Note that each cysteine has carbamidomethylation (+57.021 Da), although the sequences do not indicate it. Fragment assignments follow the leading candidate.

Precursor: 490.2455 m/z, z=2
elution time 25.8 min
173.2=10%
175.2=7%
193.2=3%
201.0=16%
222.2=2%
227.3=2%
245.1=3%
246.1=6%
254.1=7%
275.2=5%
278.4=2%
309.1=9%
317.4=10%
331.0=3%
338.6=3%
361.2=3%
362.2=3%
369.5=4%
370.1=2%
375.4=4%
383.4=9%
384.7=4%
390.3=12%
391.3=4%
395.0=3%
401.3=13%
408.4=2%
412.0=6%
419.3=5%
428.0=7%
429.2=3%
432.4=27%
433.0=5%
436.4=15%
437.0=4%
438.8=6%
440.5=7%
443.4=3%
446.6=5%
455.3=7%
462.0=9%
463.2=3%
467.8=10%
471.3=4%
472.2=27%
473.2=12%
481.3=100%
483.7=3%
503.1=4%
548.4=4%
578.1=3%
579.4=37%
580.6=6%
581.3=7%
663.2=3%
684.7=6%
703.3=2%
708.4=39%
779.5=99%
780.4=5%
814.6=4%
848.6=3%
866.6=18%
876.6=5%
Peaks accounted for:
175.2: y1 +R
246.1: y2 +A
317.4: y3 +A
432.4: y4 +D
579.4: y5 +F
708.4: y6 +E
779.5: y7 +A
390.3: y7^2
866.6: y8 +S
201.0: b2 +LS
401.3: b4 +AE
548.4: b5 +F
848.6: y8-H2O
383.4: b4-H2O
173.2: a2
481.3: precursor-H2O^2
580.6: y5 iso1
780.4: y7 iso1
Putative IDs:
1) LSAEFDAAR, near certain, 99%
Mods: none
Molecular formula: C42H66N12O15
Monoisotopic mass: 978.4771 Da
Mass error: -0.6 ppm
Bonds covered: 8 of 8
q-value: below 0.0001
Neutral mass: 978.476 Da

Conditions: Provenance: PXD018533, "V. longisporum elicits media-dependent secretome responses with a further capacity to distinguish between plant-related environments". The sample was prepared from Verticillium longisporum. Recorded for this sample: strain: Vl43; material: culture supernatant (exoproteome); medium: simulated xylem medium; time: 4 days in test medium after 4 days pre-culture. Enzyme: trypsin. Mass spectrometer LTQ Orbitrap Velos, fragmentation CID. Fragments were measured at unit resolution, so match them within 0.5 m/z.